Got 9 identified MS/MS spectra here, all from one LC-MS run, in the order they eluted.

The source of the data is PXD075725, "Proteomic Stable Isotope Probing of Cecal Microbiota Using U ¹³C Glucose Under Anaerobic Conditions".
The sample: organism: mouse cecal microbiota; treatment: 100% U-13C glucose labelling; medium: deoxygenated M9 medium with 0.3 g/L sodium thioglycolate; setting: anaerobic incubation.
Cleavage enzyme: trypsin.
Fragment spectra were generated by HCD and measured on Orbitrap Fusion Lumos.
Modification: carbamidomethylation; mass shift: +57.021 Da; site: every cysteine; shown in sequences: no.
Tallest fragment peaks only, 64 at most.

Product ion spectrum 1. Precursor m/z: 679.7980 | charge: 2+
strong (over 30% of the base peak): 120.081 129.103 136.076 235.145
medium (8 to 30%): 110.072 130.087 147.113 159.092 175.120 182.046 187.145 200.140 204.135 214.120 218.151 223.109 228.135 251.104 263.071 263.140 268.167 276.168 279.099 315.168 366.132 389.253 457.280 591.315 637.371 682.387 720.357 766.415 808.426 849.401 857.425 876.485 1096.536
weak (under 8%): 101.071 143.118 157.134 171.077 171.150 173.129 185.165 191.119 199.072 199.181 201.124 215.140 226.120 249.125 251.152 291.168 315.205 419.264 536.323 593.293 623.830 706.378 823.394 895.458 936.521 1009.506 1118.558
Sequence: DM[+15.9949]SNEETFITR (prob. 99%)
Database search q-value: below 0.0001
Marked peaks:
120.08  imm(F)
175.12  y1
199.07  b2-CH4SO
263.07  b2
276.17  y2
389.25  y3
536.32  y4
637.37  y5
766.42  y6
895.46  y7
1009.51  y8
1096.54  y9

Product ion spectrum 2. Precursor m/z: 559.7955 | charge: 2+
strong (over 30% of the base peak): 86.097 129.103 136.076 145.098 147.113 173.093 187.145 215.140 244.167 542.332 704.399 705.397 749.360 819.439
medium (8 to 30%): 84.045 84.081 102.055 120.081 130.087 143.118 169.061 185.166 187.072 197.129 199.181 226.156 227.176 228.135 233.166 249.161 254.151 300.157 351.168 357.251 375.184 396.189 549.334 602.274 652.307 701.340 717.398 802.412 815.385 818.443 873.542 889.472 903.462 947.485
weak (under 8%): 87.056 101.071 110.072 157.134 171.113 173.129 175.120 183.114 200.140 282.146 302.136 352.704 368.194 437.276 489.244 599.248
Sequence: EGLNYGQLPK (prob. 99%)
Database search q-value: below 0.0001
Marked peaks:
84.05  imm(E-H2O)
84.08  imm(K-NH3)
86.10  imm(L/I)
87.06  imm(N)
101.07  imm(Q)
102.06  a1
129.10  y1-H2O
130.09  y1-NH3
136.08  imm(Y)
143.12  int. GL-CO
147.11  y1
169.06  b2-H2O
171.11  int. GL
187.07  b2
200.14  int. LN-CO
226.16  y2-H2O
228.14  int. LN
244.17  y2
282.15  b3-H2O
300.16  b3
357.25  y3
396.19  b4-H2O
542.33  y5
705.40  y6
802.41  y7-NH3
819.44  y7
Probable co-eluting peptide: TAENPAEFIK (2+, m/z 560.29): b2 173.09, b3 302.14, y6 704.40, y7 818.44, y8 947.49

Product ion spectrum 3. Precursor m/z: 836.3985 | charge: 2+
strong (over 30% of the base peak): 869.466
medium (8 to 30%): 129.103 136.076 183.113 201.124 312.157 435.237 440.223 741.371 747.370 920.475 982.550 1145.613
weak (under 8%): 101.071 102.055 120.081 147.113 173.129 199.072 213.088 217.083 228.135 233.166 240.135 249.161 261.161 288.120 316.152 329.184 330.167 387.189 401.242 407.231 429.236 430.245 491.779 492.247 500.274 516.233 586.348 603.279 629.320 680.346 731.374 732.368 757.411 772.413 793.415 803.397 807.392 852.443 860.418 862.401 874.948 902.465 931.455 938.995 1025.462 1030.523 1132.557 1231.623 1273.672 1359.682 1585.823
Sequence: IFSAEVYDPENPYK (prob. 90%)
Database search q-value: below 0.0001
Marked peaks:
102.06  imm(E)
120.08  imm(F)
129.10  y1-H2O
136.08  imm(Y)
147.11  y1
233.17  a2
261.16  b2
407.23  y3
747.37  y6
862.40  y7
1025.46  y8
Probable co-eluting peptide: ISEVAEKYPDVQYLPGERPWK (3+, m/z 835.43): b2 201.12, b3 330.17, b4 429.24, y3 430.25, b5 500.27, y4 586.35, b6 629.32, b7 757.41, y6 772.41, y7 869.47, b8 920.48, y8 982.55, b10 1132.56, y9 1145.61, b11 1231.62, y10 1273.67, b12 1359.68

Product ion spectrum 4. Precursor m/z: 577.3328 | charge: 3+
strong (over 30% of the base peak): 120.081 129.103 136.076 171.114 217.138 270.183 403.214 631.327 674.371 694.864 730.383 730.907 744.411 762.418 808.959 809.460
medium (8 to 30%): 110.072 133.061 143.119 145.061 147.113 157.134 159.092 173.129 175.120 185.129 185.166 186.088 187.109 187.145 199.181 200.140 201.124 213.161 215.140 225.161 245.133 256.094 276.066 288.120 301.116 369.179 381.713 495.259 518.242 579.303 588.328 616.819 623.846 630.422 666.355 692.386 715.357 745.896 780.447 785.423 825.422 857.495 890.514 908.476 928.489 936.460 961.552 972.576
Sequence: LGVLTADVAKPAVSFGGK (prob. 99%)
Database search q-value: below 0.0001
Marked peaks:
120.08  imm(F)
129.10  y1-H2O
143.12  a2
147.11  y1
171.11  b2
187.11  y2-NH3
270.18  b3
288.12  int. TAD
381.71  y8++
495.26  y5
588.33  y12++
623.85  y13++
674.37  y14++
730.91  y15++
744.41  y8-H2O
762.42  y8
780.45  y16++
808.96  y17++
809.46  y17++ isotope
890.51  y9
961.55  y10

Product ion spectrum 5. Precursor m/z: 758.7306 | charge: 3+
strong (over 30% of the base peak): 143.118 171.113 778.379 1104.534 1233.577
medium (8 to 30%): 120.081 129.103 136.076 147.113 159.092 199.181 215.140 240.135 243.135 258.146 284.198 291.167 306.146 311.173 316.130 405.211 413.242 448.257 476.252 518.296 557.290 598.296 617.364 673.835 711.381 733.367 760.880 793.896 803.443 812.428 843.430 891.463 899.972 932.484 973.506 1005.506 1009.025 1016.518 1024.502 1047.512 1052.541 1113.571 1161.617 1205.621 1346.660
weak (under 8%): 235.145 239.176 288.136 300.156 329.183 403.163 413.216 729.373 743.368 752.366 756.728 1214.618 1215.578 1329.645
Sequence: GISAFIVEKDTPGFTIGQHEK (prob. 99%)
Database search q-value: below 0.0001
Marked peaks:
120.08  imm(F)
129.10  y1-H2O
143.12  a2
147.11  y1
171.11  b2
215.14  int. TI
240.14  b3-H2O
258.15  b3
288.14  int. SAF-H2O
306.15  int. SAF
311.17  b4-H2O
329.18  b4
413.22  y3
448.26  a5
476.25  b5
557.29  y10++
598.30  y5
711.38  y6
729.37  y13++
793.90  y14++
812.43  y7
843.43  y15++
891.46  y16-NH3++
899.97  y16++
973.51  y17++
1009.03  y18++
1016.52  y9
1052.54  y19++
1113.57  y10
1161.62  b11
1214.62  y11
1329.65  y12

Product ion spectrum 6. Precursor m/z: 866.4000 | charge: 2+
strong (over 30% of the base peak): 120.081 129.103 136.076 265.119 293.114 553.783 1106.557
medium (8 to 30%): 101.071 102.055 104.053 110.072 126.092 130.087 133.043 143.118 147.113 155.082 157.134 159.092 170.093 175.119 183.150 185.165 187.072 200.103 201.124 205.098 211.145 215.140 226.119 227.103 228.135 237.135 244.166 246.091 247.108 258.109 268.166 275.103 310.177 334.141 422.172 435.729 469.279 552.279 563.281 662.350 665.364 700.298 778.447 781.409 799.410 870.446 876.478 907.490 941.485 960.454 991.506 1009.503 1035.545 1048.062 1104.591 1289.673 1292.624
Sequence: EYFGEPPMSATDFLK (prob. 90%)
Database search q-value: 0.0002
Marked peaks:
102.06  a1
104.05  imm(M)
120.08  imm(F)
129.10  y1-H2O
130.09  y1-NH3
136.08  imm(Y)
147.11  y1
187.07  int. GE
205.10  int. FG
227.10  int. EP
265.12  a2
275.10  b2-H2O
293.11  b2
334.14  int. FGE
422.17  b3-H2O
553.78  y10++
781.41  y7
1009.50  y9
1106.56  y10
1292.62  y12

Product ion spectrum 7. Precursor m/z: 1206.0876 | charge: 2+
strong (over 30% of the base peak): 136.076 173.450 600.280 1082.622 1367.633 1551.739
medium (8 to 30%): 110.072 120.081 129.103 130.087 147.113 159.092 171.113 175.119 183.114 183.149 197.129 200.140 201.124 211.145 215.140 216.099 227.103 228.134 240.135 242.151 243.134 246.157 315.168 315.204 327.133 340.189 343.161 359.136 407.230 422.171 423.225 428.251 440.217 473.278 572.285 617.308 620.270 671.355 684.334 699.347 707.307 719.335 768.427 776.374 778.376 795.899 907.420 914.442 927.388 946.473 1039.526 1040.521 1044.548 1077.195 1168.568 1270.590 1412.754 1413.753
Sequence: ISGAVGNFANIPPFVQDYVCDK (prob. 90%)
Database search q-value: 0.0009
Marked peaks:
120.08  imm(F)
129.10  y1-H2O
130.09  y1-NH3
136.08  imm(Y)
147.11  y1
183.11  b2-H2O
201.12  b2
216.10  int. SGA
228.13  int. GAV
240.14  b3-H2O
315.17  int. SGAV
343.16  int. VQD
422.17  y3
428.25  b5
684.33  int. PPFVQD
914.44  b10-NH3
927.39  y7
1044.55  b11
1270.59  y10
1367.63  y11

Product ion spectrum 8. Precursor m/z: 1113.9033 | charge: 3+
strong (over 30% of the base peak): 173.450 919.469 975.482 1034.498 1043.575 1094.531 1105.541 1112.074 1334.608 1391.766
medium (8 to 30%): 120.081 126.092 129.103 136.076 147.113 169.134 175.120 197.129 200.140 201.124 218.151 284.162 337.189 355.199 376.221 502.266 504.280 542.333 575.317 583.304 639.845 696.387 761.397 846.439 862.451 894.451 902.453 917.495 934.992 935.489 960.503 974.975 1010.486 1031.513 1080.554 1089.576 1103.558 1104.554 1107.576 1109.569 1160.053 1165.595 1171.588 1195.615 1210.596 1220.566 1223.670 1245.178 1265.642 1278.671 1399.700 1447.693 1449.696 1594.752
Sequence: VVRPINAQDGDLLPVSAFINDADGTWAQGTAK (prob. 99%)
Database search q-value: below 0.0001
Marked peaks:
120.08  imm(F)
129.10  y1-H2O
147.11  y1
169.13  int. PV-CO
197.13  int. PV
200.14  y2-H2O
201.12  y2-NH3
218.15  y2
284.16  int. PVS
355.20  int. PVSA
376.22  y4
502.27  int. PVSAF
504.28  y5
575.32  y6
583.30  b11++
639.85  b12++
696.39  b13++
761.40  y7
862.45  y8
902.45  y9-NH3
919.47  y9
974.98  y19++
975.48  y19++ isotope
1031.51  y20++
1034.50  y10
1105.54  y11
1109.57  b21-NH3++
1165.60  b11
1220.57  y12
1278.67  b12
1334.61  y13
1391.77  b13
1447.69  y14
1594.75  y15

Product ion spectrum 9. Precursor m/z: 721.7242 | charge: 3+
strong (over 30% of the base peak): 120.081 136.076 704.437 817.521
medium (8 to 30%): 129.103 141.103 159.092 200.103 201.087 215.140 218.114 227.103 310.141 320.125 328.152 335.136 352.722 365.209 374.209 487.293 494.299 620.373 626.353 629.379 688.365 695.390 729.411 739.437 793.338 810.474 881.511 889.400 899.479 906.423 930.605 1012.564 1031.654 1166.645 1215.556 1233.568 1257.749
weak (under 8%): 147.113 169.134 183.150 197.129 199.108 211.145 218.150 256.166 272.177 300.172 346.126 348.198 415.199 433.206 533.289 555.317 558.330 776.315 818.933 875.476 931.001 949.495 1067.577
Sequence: YGNLSEELPETLLPIYLAK (prob. 99%)
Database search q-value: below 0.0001
Marked peaks:
129.10  y1-H2O
136.08  imm(Y)
147.11  y1
183.15  int. LP-CO
197.13  int. TL-H2O
199.11  int. PE-CO
211.15  int. LP
215.14  int. TL
218.15  y2
227.10  int. PE
310.14  int. PET-H2O
328.15  int. PET
335.14  b3
346.13  int. SEE
352.72  y6++
374.21  int. PIY
487.29  int. LPIY
494.30  y4
558.33  int. PIYLA
620.37  y11-H2O++
629.38  y11++
704.44  y6
776.32  b7-NH3
793.34  b7
817.52  y7
889.40  b8-NH3
906.42  b8
930.61  y8
1031.65  y9
1215.56  b11-H2O
1233.57  b11
1257.75  y11